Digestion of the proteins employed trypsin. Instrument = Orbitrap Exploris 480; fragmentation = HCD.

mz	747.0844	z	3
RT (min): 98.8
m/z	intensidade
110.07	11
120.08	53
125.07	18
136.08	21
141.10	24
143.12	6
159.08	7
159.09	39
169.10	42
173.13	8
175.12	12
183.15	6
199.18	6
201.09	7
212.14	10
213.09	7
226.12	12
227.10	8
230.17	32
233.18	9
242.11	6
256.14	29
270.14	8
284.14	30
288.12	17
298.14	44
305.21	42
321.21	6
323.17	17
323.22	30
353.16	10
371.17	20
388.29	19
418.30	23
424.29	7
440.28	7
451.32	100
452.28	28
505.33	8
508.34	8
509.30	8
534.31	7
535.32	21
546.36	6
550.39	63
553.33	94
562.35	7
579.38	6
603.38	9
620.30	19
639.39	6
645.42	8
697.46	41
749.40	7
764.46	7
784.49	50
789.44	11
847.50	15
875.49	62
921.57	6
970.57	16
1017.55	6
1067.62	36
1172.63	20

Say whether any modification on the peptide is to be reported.
Yes, record a TMTpro tag on the N-terminus and a TMTpro tag on K14.

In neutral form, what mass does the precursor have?
2238.231 Da, where the mass equals 3 times (m/z − 1.00728).

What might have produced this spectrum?
(tmtpro)-FTPPQPAEPWSFVK(tmtpro)
Posterior probability: 0.99
Alternative assignments: nothing close

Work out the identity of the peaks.
451.32,y1
553.33,b2
550.39,y2
875.49,b5
120.08,imm. F
784.49,y4
298.14,PAE internal
169.10,PA internal
305.21,tag ion
697.46,y3
159.09,imm. W
1067.62,y6
284.14,PW internal
256.14,PW-CO internal
452.28,b1
141.10,PA-CO internal
535.32,b2-H2O
371.17,PWS internal
1172.63,b8
620.30,PPQPAE internal
323.17,PPQ internal
970.57,y5
847.50,a5
226.12,PQ internal
353.16,PWS-H2O internal
227.10,EP internal
424.29,a1
534.31,y6(2+)
201.09,AE internal

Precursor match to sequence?
Against the calculated m/z of 747.0851, the error is -0.9 ppm.

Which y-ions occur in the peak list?
y1, y2, y3, y4, y5 and y6.

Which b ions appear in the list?
b1, b2, b5 and b8.